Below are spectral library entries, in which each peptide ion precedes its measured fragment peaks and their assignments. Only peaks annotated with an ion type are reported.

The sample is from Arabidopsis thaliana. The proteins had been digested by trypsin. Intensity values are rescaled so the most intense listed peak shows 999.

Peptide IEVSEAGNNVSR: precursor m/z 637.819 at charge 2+
(1161.565,117) y11+
(1032.501,940) y10+
(1015.487,50) y10-NH3+
(933.436,999) y9+
(846.408,373) y8+
(717.363,637) y7+
(646.326,512) y6+
(589.307,52) y5+
(361.214,31) y3+
(262.150,139) y2+
(243.131,934) b2+
(217.082,58) int. SE
(215.138,471) a2+
(199.070,31) int. SE-H2O
(189.086,31) int. SE-CO
(187.107,61) int. VS
(175.118,146) y1+
(158.091,30) y1-NH3+
(157.108,20) y1-H2O+
Probability: 99%

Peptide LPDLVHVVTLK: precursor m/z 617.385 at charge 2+
(1120.669,172) y10+
(1023.619,378) y9+
(974.574,81) b9+
(956.550,111) b9-H2O+
(908.588,154) y8+
(873.515,47) b8+
(795.513,209) y7+
(774.444,75) b7+
(696.440,448) y6+
(675.381,88) b6+
(661.364,109) int. PDLVHV
(608.379,31) precursor-H2O++
(560.839,999) y10++
(551.833,63) y10-H2O++
(538.321,56) b5+
(512.312,80) y9++
(510.326,37) a5+
(478.781,43) b9-H2O++
(465.244,46) int. DLVH
(460.313,148) y4+
(454.799,43) y8++
(439.255,87) b4+
(437.253,34) int. HVVT
(425.239,91) int. PDLV
(411.259,85) a4+
(361.243,121) y3+
(348.722,49) y6++
(336.202,82) int. VHV
(326.170,367) b3+
(308.162,44) b3-H2O+
(260.196,90) y2+
(237.136,61) int. VH
(229.118,38) int. DL
(215.138,41) int. TL
(213.087,235) int. PD
(211.143,86) b2+
(201.123,67) int. VT
(187.144,30) int. TL-CO
(185.092,56) int. PD-CO
(183.149,94) a2+
(147.113,118) y1+
Probability: 99%

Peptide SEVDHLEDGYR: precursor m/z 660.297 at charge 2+
(1103.513,316) y9+
(1004.438,591) y8+
(925.389,145) b8+
(889.412,699) y7+
(810.360,116) b7+
(752.355,999) y6+
(681.319,150) b6+
(651.287,295) precursor-H2O++
(639.269,696) y5+
(616.787,48) y10++
(568.237,226) b5+
(552.257,443) y9++
(543.254,70) y9-H2O++
(540.239,189) a5+
(510.227,245) y4+
(502.724,249) y8++
(493.720,41) y8-H2O++
(465.245,34) int. VDHL
(445.211,435) y7++
(431.177,42) b4+
(395.202,761) y3+
(366.173,39) int. DHL
(352.160,57) int. VDH
(316.151,27) b3+
(253.092,181) int. DH
(251.148,63) int. HL
(225.098,26) int. DH-CO
(223.154,34) int. HL-CO
(217.081,620) b2+
(189.086,272) a2+
(175.119,205) y1+
(158.092,31) y1-NH3+
Probability: 99%

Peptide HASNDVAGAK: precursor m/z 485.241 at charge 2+
(832.412,936) y9+
(761.380,999) y8+
(624.274,221) b6+
(525.205,510) b5+
(476.236,175) precursor-H2O++
(445.277,139) y5+
(346.209,472) y4+
(275.171,215) y3+
(209.103,982) b2+
(181.108,630) a2+
(147.113,155) y1+
Probability: 99%

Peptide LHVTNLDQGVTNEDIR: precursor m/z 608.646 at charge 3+
(1031.508,53) y9+
(1014.485,92) y9-NH3+
(978.500,290) b9+
(960.480,39) b9-H2O+
(903.446,469) y8+
(846.428,127) y7+
(793.419,176) b7+
(747.359,999) y6+
(730.334,18) y6-NH3+
(729.345,42) y6-H2O+
(678.388,230) b6+
(646.313,266) y5+
(629.287,27) y5-NH3+
(565.306,211) b5+
(547.294,82) b5-H2O+
(532.270,66) y4+
(507.256,19) y9-H2O++
(461.236,25) b8++
(451.262,21) b4+
(403.228,33) y3+
(397.211,72) b7++
(350.217,154) b3+
(339.695,15) b6++
(288.201,481) y2+
(271.172,19) y2-NH3+
(258.142,22) int. GVT
(251.149,210) b2+
(244.092,66) int. DQ
(229.117,24) int. LD
(223.155,23) a2+
(216.097,58) int. TN
(201.121,23) int. VT
(175.118,106) y1+
(158.092,13) y1-NH3+
Probability: 99%